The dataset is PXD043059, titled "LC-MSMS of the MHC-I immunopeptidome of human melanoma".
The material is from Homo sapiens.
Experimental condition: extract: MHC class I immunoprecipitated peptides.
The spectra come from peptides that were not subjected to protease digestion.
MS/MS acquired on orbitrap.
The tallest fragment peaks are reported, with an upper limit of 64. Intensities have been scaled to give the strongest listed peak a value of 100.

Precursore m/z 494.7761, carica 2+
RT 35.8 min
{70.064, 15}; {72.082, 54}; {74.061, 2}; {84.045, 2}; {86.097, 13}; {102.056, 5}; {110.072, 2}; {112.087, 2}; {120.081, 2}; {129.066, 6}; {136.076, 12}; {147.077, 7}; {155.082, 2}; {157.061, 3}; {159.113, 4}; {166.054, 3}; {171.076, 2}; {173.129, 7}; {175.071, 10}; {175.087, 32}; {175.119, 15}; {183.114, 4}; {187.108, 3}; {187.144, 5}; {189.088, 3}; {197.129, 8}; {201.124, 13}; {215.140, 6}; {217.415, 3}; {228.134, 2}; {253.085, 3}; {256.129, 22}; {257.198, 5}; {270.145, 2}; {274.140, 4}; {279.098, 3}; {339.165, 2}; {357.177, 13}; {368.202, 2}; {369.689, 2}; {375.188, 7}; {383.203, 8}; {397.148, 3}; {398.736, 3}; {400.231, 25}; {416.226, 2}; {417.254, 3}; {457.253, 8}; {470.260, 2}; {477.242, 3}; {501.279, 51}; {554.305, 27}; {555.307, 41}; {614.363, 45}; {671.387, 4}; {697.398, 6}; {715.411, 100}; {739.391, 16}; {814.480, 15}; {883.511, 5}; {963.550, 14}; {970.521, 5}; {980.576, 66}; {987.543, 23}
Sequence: SSVTITPQR
Certainty: 99%
Modifications: none | Share of listed intensity explained: 60% | Protein: CD276 antigen (CD276, Q5ZPR3) | Protein positions: 233-241 | Species: Homo sapiens | Neutral mass: 987.538 Da
Fragment matches: Imm-P (70.064); Imm-V (72.082); Imm-T (74.061); Imm-Q-NH3 (84.045); Imm-L/I (86.097); Imm-R-NH3 (112.087); a2 (147.077); b2-H2O (157.061); int. SV-CO (159.113); int. VT-CO (173.129); b2 (175.071); y1 (175.119); int. VT-H2O (183.114); int. SV (187.108); int. TI-CO (187.144); int. TI-H2O (197.129); int. VT (201.124); int. TI (215.140); b3-H2O (256.129); b3 (274.140); b4-H2O (357.177); b4 (375.188); y3-NH3 (383.203); y7-H2O^2 (398.736); y3 (400.231); b5-H2O (470.260); y4 (501.279); y5 (614.363); y6-H2O (697.398); y6 (715.411); y7 (814.480)